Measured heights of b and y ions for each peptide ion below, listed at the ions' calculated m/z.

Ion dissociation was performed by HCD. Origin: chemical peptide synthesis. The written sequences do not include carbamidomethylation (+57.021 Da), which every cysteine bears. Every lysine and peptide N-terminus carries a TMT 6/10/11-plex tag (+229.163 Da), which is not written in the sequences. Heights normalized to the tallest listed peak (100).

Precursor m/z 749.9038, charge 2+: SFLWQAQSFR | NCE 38
175.119	72	y1
317.202	74	b1
322.187	16	y2
409.219	15	y3
464.271	74	b2
537.278	11	y4
577.355	100	b3
608.315	20	y5
736.374	23	y6
763.434	41	b4
891.493	32	b5
922.453	32	y7
962.530	19	b6
1035.537	18	y8
1090.588	9	b7
1177.620	4	b8
1182.605	18	y9

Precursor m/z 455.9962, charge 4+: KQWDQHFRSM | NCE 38
150.058	3	y1
237.090	3	y2
294.218	7	b1^2
339.163	12	y5^2
358.247	21	b2^2
393.191	11	y3
451.287	9	b3^2
508.800	100	b4^2
540.260	45	y4
572.829	13	b5^2
587.428	2	b1
677.319	11	y5
714.893	1	b7^2
805.377	2	y6
920.404	2	y7

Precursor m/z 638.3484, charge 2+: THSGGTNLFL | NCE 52
132.102	8	y1
279.170	7	y2
331.218	87	b1
335.180	92	b5^2
385.703	4	b6^2
442.725	5	b7^2
468.277	100	b2
555.309	27	b3
612.330	22	b4
669.352	29	b5
770.399	5	b6
884.442	13	b7

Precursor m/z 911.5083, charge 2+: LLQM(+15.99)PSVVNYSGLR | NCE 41
175.119	40	y1
288.203	3	y2
343.254	100	b1
345.224	7	y3
432.257	8	y4
456.338	59	b2
584.397	55	b3
595.320	8	y5
709.363	8	y6
731.432	6	b4
808.431	7	y7
907.500	9	y8
915.517	2	b6
994.532	4	y9
1091.584	36	y10